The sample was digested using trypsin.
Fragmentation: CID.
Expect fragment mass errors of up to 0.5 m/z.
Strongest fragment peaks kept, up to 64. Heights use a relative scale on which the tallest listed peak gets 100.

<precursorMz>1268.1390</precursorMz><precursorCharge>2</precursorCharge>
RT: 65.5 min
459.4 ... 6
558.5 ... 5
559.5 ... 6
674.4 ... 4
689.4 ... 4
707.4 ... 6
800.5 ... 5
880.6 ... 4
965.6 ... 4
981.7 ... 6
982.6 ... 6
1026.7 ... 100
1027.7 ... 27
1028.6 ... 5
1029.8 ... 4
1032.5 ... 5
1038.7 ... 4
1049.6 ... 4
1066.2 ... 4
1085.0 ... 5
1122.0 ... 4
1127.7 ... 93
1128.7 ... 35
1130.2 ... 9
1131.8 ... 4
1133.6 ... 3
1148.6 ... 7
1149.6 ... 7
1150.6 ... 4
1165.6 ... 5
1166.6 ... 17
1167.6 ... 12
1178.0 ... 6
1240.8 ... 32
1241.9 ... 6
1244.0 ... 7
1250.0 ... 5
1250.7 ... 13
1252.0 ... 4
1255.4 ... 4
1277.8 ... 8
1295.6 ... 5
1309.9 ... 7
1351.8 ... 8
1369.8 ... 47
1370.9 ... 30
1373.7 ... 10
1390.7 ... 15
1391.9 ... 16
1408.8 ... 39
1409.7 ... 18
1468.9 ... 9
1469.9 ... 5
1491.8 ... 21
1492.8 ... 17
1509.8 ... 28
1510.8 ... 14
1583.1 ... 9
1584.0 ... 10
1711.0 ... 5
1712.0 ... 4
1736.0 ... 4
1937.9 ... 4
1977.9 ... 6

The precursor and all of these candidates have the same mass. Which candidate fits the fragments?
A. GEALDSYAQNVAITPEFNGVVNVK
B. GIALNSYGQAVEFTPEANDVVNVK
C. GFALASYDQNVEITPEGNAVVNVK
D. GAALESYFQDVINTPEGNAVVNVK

C, that is, GFALASYDQNVEITPEGNAVVNVK. b and y ions matched to peaks: 7 for A, 5 for B, 18 for C and 10 for D.

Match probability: 99%
Annotated peaks: y10 = 1026.7, y11 = 1127.7, y13 = 1369.8, b13 = 1408.8, y11 iso1 = 1128.7, y12 = 1240.8, y13 iso1 = 1370.9, b14 = 1509.8, y10 iso1 = 1027.7, b14-H2O = 1491.8, b13 iso1 = 1409.7, b11 = 1166.6, b13-NH3 = 1391.9, b13-H2O = 1390.7, b14 iso1 = 1510.8, b11 iso1 = 1167.6, y15 iso1 = 1584.0, y14 = 1468.9, y15 = 1583.1, b12-H2O = 1277.8, y13-H2O = 1351.8, b11-NH3 = 1149.6, b11-H2O = 1148.6, y12 iso1 = 1241.9, b19 = 1977.9, y4 = 459.4, y16 = 1711.0, y5 = 558.5, b12 = 1295.6, y14 iso1 = 1469.9, y8 = 800.5, y16 iso1 = 1712.0, y19^2 = 1038.7, b16 = 1736.0, b10-H2O = 1049.6, b11-NH3 iso1 = 1150.6